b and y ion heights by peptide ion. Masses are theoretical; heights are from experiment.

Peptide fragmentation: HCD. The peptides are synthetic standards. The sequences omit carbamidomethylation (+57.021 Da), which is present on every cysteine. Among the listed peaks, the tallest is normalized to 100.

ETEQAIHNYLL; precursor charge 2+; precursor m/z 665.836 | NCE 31
132.102: 36 y1
231.098: 27 b2
245.186: 30 y2
462.215: 20 b8++
559.236: 15 b5
659.351: 45 y5
843.472: 17 y7
923.422: 61 b8
1086.485: 100 b9
1100.573: 28 y9
1199.569: 17 b10

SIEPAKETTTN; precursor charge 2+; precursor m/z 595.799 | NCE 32
133.061: 50 y1
201.123: 86 b2
234.108: 25 y2
330.166: 18 b3
431.219: 26 y8++
436.204: 3 y4
693.341: 15 y6
764.378: 11 y7
861.431: 100 y8
990.474: 23 y9

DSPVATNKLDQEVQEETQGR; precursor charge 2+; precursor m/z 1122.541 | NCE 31
175.119: 17 y1
203.066: 3 b2
232.140: 24 y2
300.119: 29 b3
360.199: 15 y3
399.187: 34 b4
461.247: 38 y4
470.225: 32 b5
571.272: 21 b6
590.289: 30 y5
685.315: 3 b7
719.332: 34 y6
780.387: 14 y13++
827.900: 3 b15++
837.408: 21 y14++
847.390: 51 y7
887.932: 33 y15++
923.451: 46 y16++
926.494: 30 b9
946.459: 46 y8
972.985: 3 y17++
1021.511: 74 y18++
1041.521: 26 b10
1065.027: 59 y19++
1075.501: 36 y9
1169.580: 10 b11
1203.560: 70 y10
1298.622: 7 b12
1318.587: 100 y11
1397.691: 7 b13
1431.671: 88 y12
1525.749: 3 b14
1559.766: 25 y13
1673.809: 29 y14
1774.857: 25 y15
1783.834: 4 b16
1845.894: 18 y16

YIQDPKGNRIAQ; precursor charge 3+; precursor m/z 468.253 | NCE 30
147.076: 21 y1
218.114: 3 y2
277.155: 11 b2
393.733: 11 y7++
405.213: 3 b3
442.259: 100 y8++
499.773: 4 y9++
520.240: 5 b4
563.802: 23 y10++
601.342: 2 y5
620.344: 23 y11++
658.363: 31 y6
786.458: 9 y7
883.511: 14 y8
998.538: 2 y9